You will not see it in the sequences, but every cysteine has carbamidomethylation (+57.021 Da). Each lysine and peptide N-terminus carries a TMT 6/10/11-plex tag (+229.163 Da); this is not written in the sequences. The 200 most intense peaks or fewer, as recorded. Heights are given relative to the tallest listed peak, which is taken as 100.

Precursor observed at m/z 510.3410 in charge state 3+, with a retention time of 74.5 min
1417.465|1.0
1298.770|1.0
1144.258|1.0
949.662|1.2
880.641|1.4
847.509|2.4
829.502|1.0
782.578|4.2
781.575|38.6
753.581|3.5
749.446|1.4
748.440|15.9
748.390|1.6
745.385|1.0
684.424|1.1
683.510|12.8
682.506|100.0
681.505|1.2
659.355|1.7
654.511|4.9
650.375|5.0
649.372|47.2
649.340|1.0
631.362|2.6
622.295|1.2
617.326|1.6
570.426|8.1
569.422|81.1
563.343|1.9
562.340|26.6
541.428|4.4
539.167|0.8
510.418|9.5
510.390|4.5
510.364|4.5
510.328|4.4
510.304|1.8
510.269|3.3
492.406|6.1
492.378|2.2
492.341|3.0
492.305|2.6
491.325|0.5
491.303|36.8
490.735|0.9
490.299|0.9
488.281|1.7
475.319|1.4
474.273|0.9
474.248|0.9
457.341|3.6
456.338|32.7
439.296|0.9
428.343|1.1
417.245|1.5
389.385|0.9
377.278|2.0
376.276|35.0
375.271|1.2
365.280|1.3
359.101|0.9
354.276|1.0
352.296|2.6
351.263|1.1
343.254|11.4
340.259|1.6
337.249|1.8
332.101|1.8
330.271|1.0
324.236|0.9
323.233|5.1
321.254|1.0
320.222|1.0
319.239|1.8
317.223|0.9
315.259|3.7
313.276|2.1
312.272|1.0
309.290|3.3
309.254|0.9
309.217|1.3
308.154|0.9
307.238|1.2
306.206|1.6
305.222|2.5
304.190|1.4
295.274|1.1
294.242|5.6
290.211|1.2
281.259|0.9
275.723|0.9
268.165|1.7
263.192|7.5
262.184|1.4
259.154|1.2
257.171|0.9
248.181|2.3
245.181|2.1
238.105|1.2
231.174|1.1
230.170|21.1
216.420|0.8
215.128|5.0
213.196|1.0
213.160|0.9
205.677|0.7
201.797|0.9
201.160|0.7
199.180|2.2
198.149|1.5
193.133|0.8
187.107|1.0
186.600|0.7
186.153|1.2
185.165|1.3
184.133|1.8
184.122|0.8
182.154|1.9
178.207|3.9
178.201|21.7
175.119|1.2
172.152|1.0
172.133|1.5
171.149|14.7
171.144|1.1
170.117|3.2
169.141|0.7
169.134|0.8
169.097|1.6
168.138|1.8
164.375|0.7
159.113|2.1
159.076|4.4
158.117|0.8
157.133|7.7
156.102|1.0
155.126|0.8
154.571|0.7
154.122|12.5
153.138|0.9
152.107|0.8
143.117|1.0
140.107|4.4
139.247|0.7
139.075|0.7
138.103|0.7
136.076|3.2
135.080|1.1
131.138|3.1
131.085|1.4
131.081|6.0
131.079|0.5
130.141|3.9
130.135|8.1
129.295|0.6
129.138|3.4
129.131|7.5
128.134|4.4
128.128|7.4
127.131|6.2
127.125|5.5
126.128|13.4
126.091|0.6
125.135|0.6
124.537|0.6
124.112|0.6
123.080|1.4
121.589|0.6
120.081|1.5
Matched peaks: 376.276 y1 +K, 491.303 y2 +D, 562.340 y3 +A, 649.372 y4 +S, 748.440 y5 +V, 847.509 y6 +V, 343.254 b1 +I, 456.338 b2 +L, 569.422 b3 +I, 682.506 b4 +L, 781.575 b5 +V, 880.641 b6 +V, 474.273 y2-NH3, 631.362 y4-H2O, 829.502 y6-H2O, 949.662 b7-H2O, 315.259 a1, 428.343 a2, 541.428 a3, 654.511 a4, 753.581 a5, 131.081 int. SA-CO, 159.076 int. SA, 159.113 int. VS-CO, 169.097 int. VS-H2O, 185.165 int. LV-CO, 187.107 int. VS, 213.160 int. LV, 340.259 int. LIL, 230.170 intact tag, 126.128 reporter, 127.125 reporter, 127.131 reporter, 128.128 reporter, 128.134 reporter, 129.131 reporter, 129.138 reporter, 130.135 reporter, 130.141 reporter, 131.138 reporter, 231.174 intact tag isotope, 377.278 y1 isotope, 457.341 b2 isotope, 492.305 y2 isotope, 563.343 y3 isotope, 570.426 b3 isotope, 650.375 y4 isotope, 683.510 b4 isotope, 749.446 y5 isotope, 782.578 b5 isotope
Best hit: ILILVVSADK 0.99
Calculated monoisotopic mass: 1528.0006 Da
Error: +0.4 ppm
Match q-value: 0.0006
From protein: Diphosphomevalonate decarboxylase (Mvd, Q99JF5)
Location: 198-207
Order not fixed by the main ion series: none

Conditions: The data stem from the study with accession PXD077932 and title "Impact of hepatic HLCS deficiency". Organism(s): Mus musculus. Proteolytic enzyme: trypsin. The instrument was Orbitrap Fusion Lumos, and the fragmentation method was HCD.